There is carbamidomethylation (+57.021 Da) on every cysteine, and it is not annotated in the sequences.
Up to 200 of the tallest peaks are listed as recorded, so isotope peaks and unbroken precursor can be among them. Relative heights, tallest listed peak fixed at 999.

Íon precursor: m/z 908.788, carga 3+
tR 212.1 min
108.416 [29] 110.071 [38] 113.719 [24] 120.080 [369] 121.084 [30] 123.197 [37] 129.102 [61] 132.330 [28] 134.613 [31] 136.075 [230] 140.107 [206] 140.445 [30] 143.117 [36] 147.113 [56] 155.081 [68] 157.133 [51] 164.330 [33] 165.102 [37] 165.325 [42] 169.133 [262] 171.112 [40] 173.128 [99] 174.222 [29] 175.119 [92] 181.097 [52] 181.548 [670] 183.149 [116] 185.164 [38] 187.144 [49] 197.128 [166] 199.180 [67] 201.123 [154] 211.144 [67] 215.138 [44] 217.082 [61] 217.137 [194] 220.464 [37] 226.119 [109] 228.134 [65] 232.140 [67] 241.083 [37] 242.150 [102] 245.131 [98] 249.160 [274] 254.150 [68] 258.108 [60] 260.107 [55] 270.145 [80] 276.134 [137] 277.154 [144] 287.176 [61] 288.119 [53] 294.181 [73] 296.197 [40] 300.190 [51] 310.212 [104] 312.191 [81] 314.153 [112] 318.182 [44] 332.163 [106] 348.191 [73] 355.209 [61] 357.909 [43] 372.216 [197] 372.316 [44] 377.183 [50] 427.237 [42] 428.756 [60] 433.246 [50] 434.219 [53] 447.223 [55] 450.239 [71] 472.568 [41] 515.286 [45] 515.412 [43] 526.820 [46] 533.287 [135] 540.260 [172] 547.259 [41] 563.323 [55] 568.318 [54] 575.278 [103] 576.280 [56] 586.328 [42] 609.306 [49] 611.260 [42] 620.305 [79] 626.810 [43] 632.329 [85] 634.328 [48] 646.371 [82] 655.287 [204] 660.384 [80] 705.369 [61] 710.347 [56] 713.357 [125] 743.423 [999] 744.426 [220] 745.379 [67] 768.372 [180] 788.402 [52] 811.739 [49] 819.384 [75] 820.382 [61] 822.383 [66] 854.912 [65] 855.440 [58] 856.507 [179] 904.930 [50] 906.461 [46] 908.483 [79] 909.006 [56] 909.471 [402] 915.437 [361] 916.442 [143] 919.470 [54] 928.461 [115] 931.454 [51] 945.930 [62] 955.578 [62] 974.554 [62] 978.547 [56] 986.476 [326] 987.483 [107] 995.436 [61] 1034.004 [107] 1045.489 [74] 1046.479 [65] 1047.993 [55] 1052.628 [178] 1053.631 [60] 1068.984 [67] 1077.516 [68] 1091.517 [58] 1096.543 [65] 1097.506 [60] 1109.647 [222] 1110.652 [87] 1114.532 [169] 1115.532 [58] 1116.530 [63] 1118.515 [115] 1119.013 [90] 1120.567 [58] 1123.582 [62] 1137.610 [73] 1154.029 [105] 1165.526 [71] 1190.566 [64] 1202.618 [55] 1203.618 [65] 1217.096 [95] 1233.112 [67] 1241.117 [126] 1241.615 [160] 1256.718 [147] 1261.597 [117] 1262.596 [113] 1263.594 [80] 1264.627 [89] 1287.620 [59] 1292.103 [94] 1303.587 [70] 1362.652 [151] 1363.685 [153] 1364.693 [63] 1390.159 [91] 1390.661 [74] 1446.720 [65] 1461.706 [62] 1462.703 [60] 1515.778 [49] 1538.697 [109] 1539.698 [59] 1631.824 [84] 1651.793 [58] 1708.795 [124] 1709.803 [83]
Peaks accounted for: 120.080 [F immonium], 121.084 [F immonium isotope], 175.119 [y1], 254.150 [internal GPV], 310.212 [internal PVL], 318.182 [internal IFG], 372.216 [y6 2+], 428.756 [y7 2+], 434.219 [y3], 447.223 [internal EIFG], 526.820 [y9 2+], 533.287 [y4], 646.371 [y5], 743.423 [y6], 744.426 [y6 isotope], 856.507 [y7], 955.578 [y8], 1052.628 [y9], 1053.631 [y9 isotope], 1109.647 [y10], 1110.652 [y10 isotope], 1256.718 [y11]
Possible peptides:
1. DVDPQSPVMQEEIFGPVLPIVCVR	90%
PTMs: only the fixed ones
Calculated mass: 2723.3663 Da
Protein: Aldehyde dehydrogenase, dimeric NADP-preferring (ALDH3A1, P30838)
Protein's organism: Homo sapiens

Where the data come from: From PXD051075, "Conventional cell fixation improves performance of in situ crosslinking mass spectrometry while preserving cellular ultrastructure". Organisms in this study: Escherichia coli and Homo sapiens. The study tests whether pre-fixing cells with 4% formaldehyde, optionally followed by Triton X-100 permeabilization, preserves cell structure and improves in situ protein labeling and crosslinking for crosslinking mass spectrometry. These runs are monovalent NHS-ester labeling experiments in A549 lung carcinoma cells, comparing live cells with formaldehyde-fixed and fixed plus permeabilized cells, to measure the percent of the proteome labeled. Conditions of this sample: strain: A549; material: cells; treatment: no fixation; dose: 1 mM labeling reagent; time: 30 min labeling; medium: Ham's F-12K with 10% FBS. Protease for the digest: trypsin. Which instrument and fragmentation? Orbitrap Eclipse and HCD.